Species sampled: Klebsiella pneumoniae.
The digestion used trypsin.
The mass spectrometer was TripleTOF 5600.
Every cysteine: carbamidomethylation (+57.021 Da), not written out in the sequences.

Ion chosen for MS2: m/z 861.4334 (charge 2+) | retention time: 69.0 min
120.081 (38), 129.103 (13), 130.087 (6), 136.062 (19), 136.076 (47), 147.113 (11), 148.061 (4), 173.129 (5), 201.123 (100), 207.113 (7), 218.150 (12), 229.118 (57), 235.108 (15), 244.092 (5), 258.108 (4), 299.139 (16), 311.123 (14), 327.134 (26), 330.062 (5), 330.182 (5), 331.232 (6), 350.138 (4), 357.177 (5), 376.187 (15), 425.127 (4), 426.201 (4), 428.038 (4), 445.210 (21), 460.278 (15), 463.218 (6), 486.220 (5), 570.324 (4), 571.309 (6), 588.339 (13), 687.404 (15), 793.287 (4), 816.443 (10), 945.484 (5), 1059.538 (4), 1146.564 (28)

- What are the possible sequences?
  DIFSLSNEEVQELAK, 99%

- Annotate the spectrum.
  120.081 imm. F | 129.103 y1-H2O | 130.087 y1-NH3 | 147.113 y1 | 201.123 a2 | 207.113 internal FS-CO | 218.150 y2 | 229.118 b2 | 235.108 internal FS | 244.092 internal NE | 258.108 internal QE | 331.232 y3 | 357.177 internal EVQ | 376.187 b3 | 445.210 b4-H2O | 460.278 y4 | 463.218 b4 | 486.220 internal EEVQ | 570.324 y5-H2O | 571.309 y5-NH3 | 588.339 y5 | 687.404 y6 | 816.443 y7 | 945.484 y8 | 1059.538 y9 | 1146.564 y10

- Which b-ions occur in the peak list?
  b2, b3 and b4.

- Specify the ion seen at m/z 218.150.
  The m/z 218.150 peak is y2, meaning the last 2 residues (AK), charge 1+.

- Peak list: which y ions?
  y1, y2, y3, y4, y5, y6, y7, y8, y9 and y10.